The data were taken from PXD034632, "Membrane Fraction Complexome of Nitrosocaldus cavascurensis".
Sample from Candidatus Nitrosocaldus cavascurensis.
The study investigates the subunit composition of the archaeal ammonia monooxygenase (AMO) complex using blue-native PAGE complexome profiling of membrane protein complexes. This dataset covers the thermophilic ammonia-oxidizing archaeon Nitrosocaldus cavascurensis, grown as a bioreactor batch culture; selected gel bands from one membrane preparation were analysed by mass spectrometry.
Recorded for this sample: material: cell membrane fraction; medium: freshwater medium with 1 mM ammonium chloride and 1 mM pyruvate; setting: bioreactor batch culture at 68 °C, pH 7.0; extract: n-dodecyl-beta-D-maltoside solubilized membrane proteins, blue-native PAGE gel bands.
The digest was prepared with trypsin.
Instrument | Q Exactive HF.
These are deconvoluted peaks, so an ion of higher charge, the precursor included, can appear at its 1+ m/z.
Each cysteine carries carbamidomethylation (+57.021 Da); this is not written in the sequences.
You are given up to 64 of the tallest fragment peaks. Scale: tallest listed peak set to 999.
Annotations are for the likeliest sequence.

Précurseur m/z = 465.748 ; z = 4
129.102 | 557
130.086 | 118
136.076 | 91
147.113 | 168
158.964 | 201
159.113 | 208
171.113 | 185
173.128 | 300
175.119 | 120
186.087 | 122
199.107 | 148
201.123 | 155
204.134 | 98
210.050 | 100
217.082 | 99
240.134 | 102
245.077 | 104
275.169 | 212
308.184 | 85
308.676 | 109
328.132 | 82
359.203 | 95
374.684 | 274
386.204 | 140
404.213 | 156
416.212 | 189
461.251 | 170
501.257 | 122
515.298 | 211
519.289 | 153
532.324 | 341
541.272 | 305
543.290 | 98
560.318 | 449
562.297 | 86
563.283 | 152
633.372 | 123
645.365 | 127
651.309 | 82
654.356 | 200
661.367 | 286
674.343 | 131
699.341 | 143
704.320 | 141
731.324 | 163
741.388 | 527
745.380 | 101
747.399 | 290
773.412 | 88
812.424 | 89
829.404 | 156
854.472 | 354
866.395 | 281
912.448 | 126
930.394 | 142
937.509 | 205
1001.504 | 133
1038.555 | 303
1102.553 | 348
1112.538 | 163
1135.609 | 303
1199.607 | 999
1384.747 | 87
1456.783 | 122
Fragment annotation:
y1+ 147.113
y3+ 275.169
y4+ 404.213
y5+ 541.272
y6+ 654.356
y7+ 741.388
y8+ 854.472
y9+ 1001.504
y9++ 501.257
y10+ 1102.553
y11+ 1199.607
b4+ 461.251
b5+ 560.318
b6+ 661.367
y1-H2O+ 129.102
y1-NH3+ 130.086
y2-NH3+ 201.123
y4-H2O+ 386.204
y9-CH4SO+ 937.509
y10-CH4SO+ 1038.555
y11-CH4SO+ 1135.609
b5-NH3+ 543.290
a5+ 532.324
a6+ 633.372
internal TP-CO 171.113
internal AN 186.087
internal TP 199.107
Shortlist:
1. FKANVTPTM[+15.9949]LSLHEGAK, secure
Formula: C82H134N22O25S
Theoretical neutral mass: 1858.9611 Da
Cleavages seen: 12 of 16
Measured neutral mass: 1858.963 Da